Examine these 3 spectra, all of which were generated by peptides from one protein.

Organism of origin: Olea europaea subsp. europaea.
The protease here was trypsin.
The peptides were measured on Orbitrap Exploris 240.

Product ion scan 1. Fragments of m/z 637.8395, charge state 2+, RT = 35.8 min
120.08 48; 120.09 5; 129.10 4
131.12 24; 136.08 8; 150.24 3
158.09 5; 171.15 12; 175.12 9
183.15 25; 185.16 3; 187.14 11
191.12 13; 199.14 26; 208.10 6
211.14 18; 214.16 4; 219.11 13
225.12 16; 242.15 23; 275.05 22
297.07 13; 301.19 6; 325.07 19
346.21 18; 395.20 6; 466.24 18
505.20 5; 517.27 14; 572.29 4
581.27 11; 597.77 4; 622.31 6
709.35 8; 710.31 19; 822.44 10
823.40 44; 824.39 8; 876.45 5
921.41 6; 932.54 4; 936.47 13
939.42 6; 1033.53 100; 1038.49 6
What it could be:
  LQPLLEDAGYR | 0.99
Interpreted peaks:
ion	m/z
Y immonium	136.08
y1-NH3	158.09
y1	175.12
internal PL-CO	183.15
internal PL	211.14
a2	214.16
b2-NH3	225.12
b2	242.15
y3	395.20
y4	466.24
y9^2+	517.27
y10-H2O^2+	572.29
y5	581.27
y6	710.31
y7	823.40
y8	936.47
y9	1033.53

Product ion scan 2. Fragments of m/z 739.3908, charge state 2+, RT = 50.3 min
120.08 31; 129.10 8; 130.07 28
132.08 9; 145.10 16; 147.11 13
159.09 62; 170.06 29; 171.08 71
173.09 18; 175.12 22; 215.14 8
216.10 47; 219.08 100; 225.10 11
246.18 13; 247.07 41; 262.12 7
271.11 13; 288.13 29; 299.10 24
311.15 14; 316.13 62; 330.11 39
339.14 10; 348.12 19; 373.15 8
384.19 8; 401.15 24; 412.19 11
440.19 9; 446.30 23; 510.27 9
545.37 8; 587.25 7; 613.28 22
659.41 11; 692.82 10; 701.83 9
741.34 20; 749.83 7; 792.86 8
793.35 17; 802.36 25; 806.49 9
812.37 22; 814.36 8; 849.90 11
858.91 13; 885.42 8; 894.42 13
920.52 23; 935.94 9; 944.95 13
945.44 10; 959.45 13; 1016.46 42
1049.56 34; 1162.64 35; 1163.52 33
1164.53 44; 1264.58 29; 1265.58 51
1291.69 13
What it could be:
  WEIENFNVSIVK | 0.99
Interpreted peaks:
ion	m/z
F immonium	120.08
y1-H2O	129.10
y1	147.11
W immonium	159.09
y2	246.18
a2	288.13
b2	316.13
y4	446.30
y5	545.37
y6	659.41
y8	920.52
y9	1049.56
y10	1162.64
y11	1291.69

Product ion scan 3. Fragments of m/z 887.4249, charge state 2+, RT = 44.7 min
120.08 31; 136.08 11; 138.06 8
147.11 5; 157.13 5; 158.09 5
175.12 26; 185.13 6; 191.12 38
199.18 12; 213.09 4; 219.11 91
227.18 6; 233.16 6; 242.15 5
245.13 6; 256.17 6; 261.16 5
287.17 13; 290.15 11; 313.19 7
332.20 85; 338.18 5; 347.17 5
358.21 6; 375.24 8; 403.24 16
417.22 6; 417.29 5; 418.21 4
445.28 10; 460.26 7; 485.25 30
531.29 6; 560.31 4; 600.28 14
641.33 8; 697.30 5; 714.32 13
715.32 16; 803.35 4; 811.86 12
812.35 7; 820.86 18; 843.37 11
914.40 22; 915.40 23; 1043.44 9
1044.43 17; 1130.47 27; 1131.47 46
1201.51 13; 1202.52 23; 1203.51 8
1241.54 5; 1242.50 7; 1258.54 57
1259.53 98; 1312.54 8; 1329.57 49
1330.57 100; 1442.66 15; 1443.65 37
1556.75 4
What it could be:
  AFIIAGASEAENDFYR | 0.99
Interpreted peaks:
ion	m/z
F immonium	120.08
Y immonium	136.08
internal IA-CO	157.13
y1-NH3	158.09
y1	175.12
internal IA	185.13
a2	191.12
internal II-CO	199.18
b2	219.11
internal II	227.18
internal FI-CO	233.16
internal IAG	242.15
internal FI	261.16
internal IAGA	313.19
b3	332.20
y2	338.18
a4	417.29
b4	445.28
y3	485.25
y4	600.28
y5-NH3	697.30
y5	714.32
y6	843.37
y7	914.40
y7 M+1	915.40
y8	1043.44
y9	1130.47
y10	1201.51
y11	1258.54
y12-NH3	1312.54
y12	1329.57
y13	1442.66

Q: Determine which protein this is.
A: AB hydrolase-1 domain-containing protein (OLEA9_A059030, A0A8S0R9R4).

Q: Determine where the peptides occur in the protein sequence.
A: LQPLLEDAGYR (25-35), AFIIAGASEAENDFYR (204-219), WEIENFNVSIVK (220-231).

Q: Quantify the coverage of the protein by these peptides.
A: Coverage by residue: 39 of 260 (15%).